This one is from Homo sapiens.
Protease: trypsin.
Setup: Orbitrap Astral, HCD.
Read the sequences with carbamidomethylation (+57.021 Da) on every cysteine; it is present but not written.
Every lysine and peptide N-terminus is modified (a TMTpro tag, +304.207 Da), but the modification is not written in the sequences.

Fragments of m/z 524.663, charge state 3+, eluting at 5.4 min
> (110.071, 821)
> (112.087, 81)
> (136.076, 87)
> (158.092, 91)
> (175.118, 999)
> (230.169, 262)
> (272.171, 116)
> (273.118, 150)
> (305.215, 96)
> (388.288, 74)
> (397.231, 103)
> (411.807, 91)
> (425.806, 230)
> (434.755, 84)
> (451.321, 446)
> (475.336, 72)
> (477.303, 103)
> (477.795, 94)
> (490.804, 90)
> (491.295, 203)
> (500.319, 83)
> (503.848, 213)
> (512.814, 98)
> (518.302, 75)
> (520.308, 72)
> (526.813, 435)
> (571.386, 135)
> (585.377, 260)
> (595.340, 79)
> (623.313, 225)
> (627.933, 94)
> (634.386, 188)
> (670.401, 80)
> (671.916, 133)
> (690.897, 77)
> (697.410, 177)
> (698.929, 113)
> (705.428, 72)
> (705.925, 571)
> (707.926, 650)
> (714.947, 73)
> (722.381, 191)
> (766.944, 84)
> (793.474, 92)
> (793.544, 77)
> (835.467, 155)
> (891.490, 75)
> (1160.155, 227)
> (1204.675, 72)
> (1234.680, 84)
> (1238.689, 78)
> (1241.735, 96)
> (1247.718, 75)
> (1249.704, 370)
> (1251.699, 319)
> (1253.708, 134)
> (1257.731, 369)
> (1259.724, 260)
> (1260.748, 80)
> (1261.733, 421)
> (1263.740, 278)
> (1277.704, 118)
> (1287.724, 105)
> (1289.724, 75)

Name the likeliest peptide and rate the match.
KLVGYLDR
Confidence: 0.99
Could also be: none found

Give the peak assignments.
175.118 y1 +R | 623.313 y5 | 722.381 y6 +V | 835.467 y7 +L | 425.806 b2^2+ +KL | 475.336 b3^2+ +V | 503.848 b4^2+ +G | 585.377 b5^2+ +Y | 158.092 y1-NH3 | 273.118 y2-NH3 | 112.087 imm R-NH3 | 136.076 imm Y | 305.215 whole tag

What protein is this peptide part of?
Prosaposin (PSAP, P07602), residues 414 to 421.

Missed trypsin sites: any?
Count: 1. Location: after K1.